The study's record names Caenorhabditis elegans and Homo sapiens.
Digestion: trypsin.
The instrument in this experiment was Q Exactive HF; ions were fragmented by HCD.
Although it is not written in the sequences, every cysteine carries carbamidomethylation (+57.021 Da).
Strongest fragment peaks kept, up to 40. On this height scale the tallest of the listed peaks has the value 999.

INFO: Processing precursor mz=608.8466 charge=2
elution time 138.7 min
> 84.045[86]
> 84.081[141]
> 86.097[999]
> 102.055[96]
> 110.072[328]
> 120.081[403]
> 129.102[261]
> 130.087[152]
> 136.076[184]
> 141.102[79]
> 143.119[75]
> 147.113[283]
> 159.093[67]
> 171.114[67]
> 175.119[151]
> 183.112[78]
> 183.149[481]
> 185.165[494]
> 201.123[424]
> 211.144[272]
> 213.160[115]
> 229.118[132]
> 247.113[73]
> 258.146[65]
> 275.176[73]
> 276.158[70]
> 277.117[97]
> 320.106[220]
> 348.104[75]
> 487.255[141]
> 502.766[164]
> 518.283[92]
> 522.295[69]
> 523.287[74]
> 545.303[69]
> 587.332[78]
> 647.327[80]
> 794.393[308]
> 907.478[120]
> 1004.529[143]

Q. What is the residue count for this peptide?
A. Residue count: 10.

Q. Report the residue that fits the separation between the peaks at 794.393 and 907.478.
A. Measured gap 113.085 versus residue mass 113.084: a match to leucine or isoleucine (L/I).

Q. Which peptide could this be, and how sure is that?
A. VIPLFEIEEK - 99%

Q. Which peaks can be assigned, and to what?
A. {"y1": 147.11, "y2": 276.16, "y4": 518.28, "y5": 647.33, "y6": 794.39, "y7": 907.48, "y8": 1004.53, "y8(2+)": 502.77, "b2": 213.16, "y1-H2O": 129.10, "y1-NH3": 130.09, "y2-H2O": 258.15, "a2": 185.17, "internal IP-CO": 183.15, "internal IP": 211.14, "internal FE": 277.12, "internal PLFE": 487.26, "imm. E-H2O": 84.05, "imm. K-NH3": 84.08, "imm. L/I": 86.10, "imm. E": 102.06, "imm. F": 120.08}

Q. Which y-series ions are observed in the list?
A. y1, y2, y4, y5, y6, y7 and y8.

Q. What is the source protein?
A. TPR_REGION domain-containing protein (ttc-37, Q9BKR2, Caenorhabditis elegans), residues 676 to 685.

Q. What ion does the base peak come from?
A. What appears at m/z 86.097 is imm. L/I, namely the immonium ion of leucine or isoleucine.

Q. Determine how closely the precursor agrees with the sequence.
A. Theory gives m/z 608.8448; the error is then +2.9 ppm.